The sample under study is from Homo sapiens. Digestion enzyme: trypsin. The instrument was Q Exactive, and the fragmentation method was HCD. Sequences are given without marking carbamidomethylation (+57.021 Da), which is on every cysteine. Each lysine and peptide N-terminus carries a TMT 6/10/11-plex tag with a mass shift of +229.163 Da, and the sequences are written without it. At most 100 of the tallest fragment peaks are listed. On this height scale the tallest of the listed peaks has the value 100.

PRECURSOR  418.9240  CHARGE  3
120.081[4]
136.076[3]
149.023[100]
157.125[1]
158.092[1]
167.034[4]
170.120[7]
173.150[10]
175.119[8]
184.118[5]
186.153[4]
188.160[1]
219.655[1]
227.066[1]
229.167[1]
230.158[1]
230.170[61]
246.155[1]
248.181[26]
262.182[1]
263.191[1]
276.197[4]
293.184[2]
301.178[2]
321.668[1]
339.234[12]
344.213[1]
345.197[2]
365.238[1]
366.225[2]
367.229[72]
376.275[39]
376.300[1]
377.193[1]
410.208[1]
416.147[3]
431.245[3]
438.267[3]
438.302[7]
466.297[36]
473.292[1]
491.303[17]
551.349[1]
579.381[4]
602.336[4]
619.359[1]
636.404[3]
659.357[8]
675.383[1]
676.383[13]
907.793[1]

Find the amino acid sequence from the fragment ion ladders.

The 3+ precursor ion, m/z 418.9240, has neutral mass 1253.750 Da.

y series, C-terminal residue first, counted from water plus a proton (19.018):
y1 376.275: +357.257 = K(+229.16)
y2 491.303: +115.028 = D
y3 619.359: +128.056 = Q
y4 676.383: +57.024 = G
From the final y ion to the whole peptide (MH+): 578.37 = residues left unassigned

Reading from the N-terminal end, the b series starts at a proton (1.007):
b1 367.229: +366.222 = H with the terminal +229.16
b2 466.297: +99.068 = V
b3 579.381: +113.084 = L/I
b4 636.404: +57.023 = G
Gap between the last b ion and the whole peptide (MH+, less water): 600.34 = residues left unassigned

Match: HVLGQDK, calculated mass 1253.750 Da. The masses do not tell L from I, so that choice is not read from the ladders.

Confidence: 0.99
Fragment matches: 184.118 = b1++, 230.170 = tag ion, 246.155 = y2++, 301.178 = y3-H2O++, 339.234 = a1, 367.229 = b1, 376.275 = y1, 431.245 = b6-H2O++, 438.302 = a2, 466.297 = b2, 473.292 = y2-H2O, 491.303 = y2, 579.381 = b3, 602.336 = y3-NH3, 619.359 = y3, 636.404 = b4, 659.357 = y4-NH3, 676.383 = y4